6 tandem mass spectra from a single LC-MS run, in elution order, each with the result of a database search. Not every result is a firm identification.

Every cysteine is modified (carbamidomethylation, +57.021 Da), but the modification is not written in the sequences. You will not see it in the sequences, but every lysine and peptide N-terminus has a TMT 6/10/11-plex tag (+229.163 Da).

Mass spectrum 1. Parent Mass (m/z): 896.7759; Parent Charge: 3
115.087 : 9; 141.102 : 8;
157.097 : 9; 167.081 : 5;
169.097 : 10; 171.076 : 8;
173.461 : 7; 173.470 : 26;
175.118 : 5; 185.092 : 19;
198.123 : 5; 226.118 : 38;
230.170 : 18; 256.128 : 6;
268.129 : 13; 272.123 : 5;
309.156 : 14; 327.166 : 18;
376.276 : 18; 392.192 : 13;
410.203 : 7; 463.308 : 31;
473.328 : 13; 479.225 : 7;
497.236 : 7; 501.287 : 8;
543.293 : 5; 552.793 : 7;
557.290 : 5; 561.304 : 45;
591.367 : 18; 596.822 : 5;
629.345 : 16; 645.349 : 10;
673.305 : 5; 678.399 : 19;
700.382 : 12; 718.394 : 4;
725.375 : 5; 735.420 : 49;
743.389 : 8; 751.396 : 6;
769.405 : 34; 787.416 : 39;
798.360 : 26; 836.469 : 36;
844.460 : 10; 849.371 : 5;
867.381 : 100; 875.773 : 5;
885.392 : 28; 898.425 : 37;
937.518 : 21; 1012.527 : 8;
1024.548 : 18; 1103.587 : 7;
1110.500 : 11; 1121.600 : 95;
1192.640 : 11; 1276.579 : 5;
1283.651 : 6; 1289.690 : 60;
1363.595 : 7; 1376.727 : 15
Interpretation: TTS[+79.9663]QASPQTTSPAPSTTGSQSK
Est. probability: 70%
Not ruled out: TT[+79.9663]SQASPQTTSPAPSTTGSQSK (20%); T[+79.9663]TSQASPQTTSPAPSTTGSQSK (10%)
The peaks do not settle the modification site.
Protein: HTH La-type RNA-binding domain-containing protein (CTHT_0009940, G0S0G5); Residues: 17-38; Protein's organism: Chaetomium thermophilum; Measured neutral mass: 2687.306 Da
Fragment assignments, assuming the first: 141.10 internal PA-CO, 157.10 internal SP-CO, 167.08 internal SP-H2O, 169.10 internal PA, 185.09 internal SP, 198.12 internal PQ-CO, 226.12 internal PQ, 230.17 cleaved tag, 256.13 internal ASP, 309.16 internal PQT-H2O, 327.17 internal PQT, 376.28 y1, 463.31 y2, 501.29 b3-H3PO4, 552.79 y9-NH3++, 561.30 y9++, 591.37 y3, 596.82 y10++, 629.35 b4-H3PO4, 645.35 y11++, 678.40 y4, 700.38 b5-H3PO4, 718.39 y5-NH3, 735.42 y5, 787.42 b6-H3PO4, 798.36 b5, 836.47 y6, 867.38 b6-H2O, 885.39 b6, 937.52 y7, 1012.53 b8-H3PO4, 1024.55 y8, 1103.59 y9-H2O, 1110.50 b8, 1121.60 y9, 1192.64 y10, 1289.69 y11, 1376.73 y12

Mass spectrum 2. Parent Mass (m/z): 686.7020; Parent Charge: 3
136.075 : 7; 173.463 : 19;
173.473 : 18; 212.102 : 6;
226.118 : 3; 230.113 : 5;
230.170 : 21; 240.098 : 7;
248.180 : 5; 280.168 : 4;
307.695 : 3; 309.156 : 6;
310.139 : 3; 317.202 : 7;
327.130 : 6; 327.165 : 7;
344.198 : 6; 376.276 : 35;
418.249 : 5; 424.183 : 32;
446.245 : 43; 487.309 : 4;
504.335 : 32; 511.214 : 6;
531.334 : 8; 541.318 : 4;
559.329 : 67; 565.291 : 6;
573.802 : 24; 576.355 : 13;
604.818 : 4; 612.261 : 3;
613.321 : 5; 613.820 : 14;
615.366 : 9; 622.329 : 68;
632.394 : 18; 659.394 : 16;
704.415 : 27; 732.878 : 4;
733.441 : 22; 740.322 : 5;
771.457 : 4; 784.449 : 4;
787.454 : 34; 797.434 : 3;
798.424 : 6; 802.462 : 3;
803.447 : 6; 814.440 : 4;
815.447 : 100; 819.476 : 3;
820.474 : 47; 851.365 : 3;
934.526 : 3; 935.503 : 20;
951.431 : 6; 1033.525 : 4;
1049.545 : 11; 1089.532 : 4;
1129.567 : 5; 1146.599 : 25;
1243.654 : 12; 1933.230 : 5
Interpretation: SELQQPPNN[+0.9840]STQQK
Est. probability: 95%
Not ruled out: none found
PTMs: deamidation on N9; Monoisotopic mass: 2057.0795 Da; Mass error: +2.3 ppm; Protein: RRM domain-containing protein (CTHT_0071590, G0SFP4); Residues: 120-133; Protein's organism: Chaetomium thermophilum; Measured neutral mass: 2057.084 Da
Fragment assignments: 212.10 internal PN, 226.12 internal QP, 230.11 internal TQ, 230.17 cleaved tag, 309.16 internal PPN, 317.20 b1, 327.13 internal PNN[+0.9840], 376.28 y1, 418.25 a2, 424.18 internal PPNN[+0.9840], 446.25 b2, 487.31 y2-NH3, 504.34 y2, 511.21 internal PPNN[+0.9840]S, 531.33 a3, 541.32 b3-H2O, 559.33 b3, 565.29 y8-NH3++, 573.80 y8++, 612.26 internal PPNN[+0.9840]ST, 613.32 y9-H2O++, 613.82 y9-NH3++, 615.37 y3-NH3, 622.33 y9++, 632.39 y3, 733.44 y4, 787.45 a5, 797.43 b5-H2O, 798.42 b5-NH3, 802.46 y5-H2O, 803.45 y5-NH3, 815.45 b5, 820.47 y5, 935.50 y6, 1049.55 y7, 1129.57 y8-NH3, 1146.60 y8, 1243.65 y9

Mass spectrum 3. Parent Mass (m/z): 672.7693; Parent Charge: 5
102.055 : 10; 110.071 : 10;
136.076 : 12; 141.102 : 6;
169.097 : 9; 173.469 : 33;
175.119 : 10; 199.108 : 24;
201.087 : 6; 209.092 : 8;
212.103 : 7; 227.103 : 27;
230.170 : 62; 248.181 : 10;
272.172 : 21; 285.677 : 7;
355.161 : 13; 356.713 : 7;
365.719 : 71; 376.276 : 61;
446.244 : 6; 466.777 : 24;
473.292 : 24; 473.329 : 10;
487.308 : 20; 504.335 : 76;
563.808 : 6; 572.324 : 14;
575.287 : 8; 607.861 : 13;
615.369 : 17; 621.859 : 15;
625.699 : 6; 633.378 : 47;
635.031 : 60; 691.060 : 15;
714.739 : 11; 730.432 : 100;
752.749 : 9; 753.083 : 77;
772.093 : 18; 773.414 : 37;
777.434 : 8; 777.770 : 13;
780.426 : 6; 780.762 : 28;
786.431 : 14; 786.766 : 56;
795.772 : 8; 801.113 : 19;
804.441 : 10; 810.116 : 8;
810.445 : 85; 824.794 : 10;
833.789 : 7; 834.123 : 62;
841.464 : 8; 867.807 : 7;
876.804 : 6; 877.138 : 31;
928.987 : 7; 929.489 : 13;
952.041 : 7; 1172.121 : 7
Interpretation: SEEKPNVTSDKPAADTAAEPEQK selected as M+1
Est. probability: 99%
Not ruled out: none found
PTMs: only the fixed ones; Monoisotopic mass: 3357.8075 Da; Protein: Uncharacterized protein (CTHT_0033390, G0S5R9); Residues: 351-373; Protein's organism: Chaetomium thermophilum; Measured neutral mass: 3358.810 Da (M+1 peak)
Fragment assignments: 102.06 Imm-E, 141.10 internal PA-CO, 169.10 internal PA, 199.11 internal EP-CO, 201.09 internal AE, 209.09 internal EP-H2O, 212.10 internal PN, 227.10 internal EP, 230.17 cleaved tag, 355.16 internal PEQ, 356.71 y4-H2O++, 365.72 y4++, 376.28 y1, 446.24 b2, 466.78 b4++, 473.29 internal DK, 487.31 y2-NH3, 504.34 y2, 563.81 b6-NH3++, 572.32 b6++, 575.29 b3, 615.37 y3-H2O, 621.86 b7++, 633.38 y3, 635.03 b11+++, 691.06 b13+++, 714.74 b14+++, 730.43 y4, 753.08 b15+++, 773.41 b10++, 786.77 b16+++, 810.45 b17+++, 834.12 b18+++, 841.46 y5-H2O, 877.14 b19+++, 952.04 b11++

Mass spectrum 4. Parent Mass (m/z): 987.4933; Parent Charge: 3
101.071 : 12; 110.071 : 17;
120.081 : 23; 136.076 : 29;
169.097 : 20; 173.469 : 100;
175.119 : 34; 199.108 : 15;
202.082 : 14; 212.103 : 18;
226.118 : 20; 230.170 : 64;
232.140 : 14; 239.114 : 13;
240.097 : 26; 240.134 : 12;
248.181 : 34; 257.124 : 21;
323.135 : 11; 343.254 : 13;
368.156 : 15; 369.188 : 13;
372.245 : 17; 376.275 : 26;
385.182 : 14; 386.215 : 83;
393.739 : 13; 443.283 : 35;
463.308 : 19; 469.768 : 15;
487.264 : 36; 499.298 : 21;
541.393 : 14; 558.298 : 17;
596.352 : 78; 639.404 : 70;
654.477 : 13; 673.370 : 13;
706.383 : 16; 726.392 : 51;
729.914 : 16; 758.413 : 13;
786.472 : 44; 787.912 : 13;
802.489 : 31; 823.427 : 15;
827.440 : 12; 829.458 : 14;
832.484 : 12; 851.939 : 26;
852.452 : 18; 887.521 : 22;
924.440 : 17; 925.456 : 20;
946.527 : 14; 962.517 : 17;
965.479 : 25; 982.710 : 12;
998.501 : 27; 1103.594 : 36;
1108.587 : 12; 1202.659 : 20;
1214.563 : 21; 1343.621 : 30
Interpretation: AAAPVFTSEVNSNVESEGNTPAATPGGR selected as M+1
Est. probability: 90%
Not ruled out: AAAPVFTSEVNSN[+0.9840]VESEGNTPAATPGGR (5%)
The 1 Da shift has two readings: isotope or deamidation.
PTMs: only the fixed ones; Monoisotopic mass: 2958.4522 Da; Protein: SANT domain-containing protein (CTHT_0015680, G0S219); Residues: 1254-1281; Protein's organism: Chaetomium thermophilum; Measured neutral mass: 2959.458 Da (M+1 peak)
Fragment assignments, assuming the first: 120.08 Imm-F, 175.12 y1, 212.10 internal PGG, 230.17 cleaved tag, 232.14 y2, 240.13 internal AAP, 369.19 y4-NH3, 372.25 b2, 386.22 y4, 443.28 b3, 487.26 y5, 558.30 y6, 639.40 b5, 726.39 y8, 786.47 b6, 827.44 y9, 887.52 b7, 998.50 y11, 1103.59 b9, 1202.66 b10, 1343.62 y14

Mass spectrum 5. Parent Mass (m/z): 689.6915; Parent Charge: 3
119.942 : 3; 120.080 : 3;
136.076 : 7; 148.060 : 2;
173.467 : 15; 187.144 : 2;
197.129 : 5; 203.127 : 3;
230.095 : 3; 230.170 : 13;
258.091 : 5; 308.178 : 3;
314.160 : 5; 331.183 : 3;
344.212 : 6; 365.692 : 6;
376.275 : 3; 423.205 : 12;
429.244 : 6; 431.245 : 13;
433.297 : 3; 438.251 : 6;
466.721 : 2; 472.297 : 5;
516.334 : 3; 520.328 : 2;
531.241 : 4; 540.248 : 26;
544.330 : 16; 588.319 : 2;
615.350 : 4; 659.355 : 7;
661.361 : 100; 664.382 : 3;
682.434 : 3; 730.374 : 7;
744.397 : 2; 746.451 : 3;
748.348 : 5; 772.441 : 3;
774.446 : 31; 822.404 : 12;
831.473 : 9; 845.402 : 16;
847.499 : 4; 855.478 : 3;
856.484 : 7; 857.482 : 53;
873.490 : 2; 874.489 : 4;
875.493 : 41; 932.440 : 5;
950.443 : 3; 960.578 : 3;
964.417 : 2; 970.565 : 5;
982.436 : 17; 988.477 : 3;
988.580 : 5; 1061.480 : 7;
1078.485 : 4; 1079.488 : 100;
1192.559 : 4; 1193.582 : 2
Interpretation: NSLN[+0.9840]ITLPCKDDSE selected as M+2
Est. probability: 90%
Not ruled out: none found
PTMs: deamidation on N4; Monoisotopic mass: 2064.0451 Da; Protein: Uncharacterized protein (CTHT_0003710, G0RZP6); Residues: 331-344; Protein's organism: Chaetomium thermophilum; Measured neutral mass: 2066.053 Da (M+2 peak)
Fragment assignments: 148.06 y1, 230.17 cleaved tag, 344.21 b1, 431.25 b2, 516.33 a3, 531.24 y7-H2O++, 540.25 y7++, 544.33 b3, 588.32 internal KDD, 615.35 internal PCK, 659.36 b4, 730.37 internal PCKD, 748.35 internal CKDD, 772.44 b5, 822.40 y5, 845.40 internal PCKDD, 855.48 b6-H2O, 856.48 b6-H2O M+1, 857.48 b6-H2O M+2, 873.49 b6, 874.49 b6 M+1, 875.49 b6 M+2, 932.44 internal PCKDDS, 964.42 y6-H2O, 982.44 y6, 1061.48 y7-H2O, 1079.49 y7

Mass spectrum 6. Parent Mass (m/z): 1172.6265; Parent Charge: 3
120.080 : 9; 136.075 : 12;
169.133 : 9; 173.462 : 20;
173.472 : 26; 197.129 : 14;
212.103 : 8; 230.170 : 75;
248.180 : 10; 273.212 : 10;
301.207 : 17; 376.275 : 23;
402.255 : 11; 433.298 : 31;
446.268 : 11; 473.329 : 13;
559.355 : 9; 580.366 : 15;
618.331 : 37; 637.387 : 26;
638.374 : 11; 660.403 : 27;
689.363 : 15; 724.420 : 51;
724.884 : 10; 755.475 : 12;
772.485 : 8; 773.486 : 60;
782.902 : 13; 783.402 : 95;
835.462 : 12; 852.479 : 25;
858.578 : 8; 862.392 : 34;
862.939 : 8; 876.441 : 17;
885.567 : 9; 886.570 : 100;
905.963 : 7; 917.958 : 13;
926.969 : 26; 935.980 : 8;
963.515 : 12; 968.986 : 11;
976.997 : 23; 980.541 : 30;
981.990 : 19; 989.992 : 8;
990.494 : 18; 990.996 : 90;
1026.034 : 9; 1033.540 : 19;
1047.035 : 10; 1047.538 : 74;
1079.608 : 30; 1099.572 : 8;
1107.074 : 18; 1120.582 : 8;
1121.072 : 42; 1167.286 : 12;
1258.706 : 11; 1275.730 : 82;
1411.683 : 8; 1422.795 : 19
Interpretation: ATTDEDASKAN[+0.9840]WTQLFPVVQQSGFGK selected as M+2
Est. probability: 50%
Not ruled out: ATTDEDASKANWTQLFPVVQQSGFGK selected as M+3 (20%); ATTDEDASKANWTQ[+0.9840]LFPVVQQSGFGK selected as M+2 (20%)
The 1 Da shift has two readings: isotope or deamidation.
Protein: Copper acquisition factor BIM1-like domain-containing protein (CTHT_0039950, G0S8Q3); Residues: 82-107; Protein's organism: Chaetomium thermophilum; Measured neutral mass: 3514.858 Da (M+2 peak)
Fragment assignments, assuming the first: 120.08 Imm-F, 230.17 cleaved tag, 273.21 a1, 301.21 b1, 376.28 y1, 402.26 b2, 433.30 y2, 580.37 y3, 618.33 b4, 637.39 y4, 689.36 b9++, 724.42 y5, 724.88 b10++, 852.48 y6, 862.39 b6, 963.52 y7-NH3, 980.54 y7, 989.99 b14++, 990.49 b14++ M+1, 991.00 b14++ M+2, 1033.54 y16++, 1079.61 y8, 1258.71 y10-NH3, 1275.73 y10, 1422.80 y11

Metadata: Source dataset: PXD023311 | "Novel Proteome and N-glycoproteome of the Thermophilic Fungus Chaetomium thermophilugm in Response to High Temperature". Sample organism: Thermochaetoides thermophila. Recorded for this sample: strain: CGMCC 3.17990; material: mycelium; medium: CCM medium; time: 3 days growth; temperature: 30, 50 and 55 °C mixed in one TMT set; fraction: 3. Digested with trypsin. Mass spectrometer: Q Exactive Plus. Fragmentation method: HCD.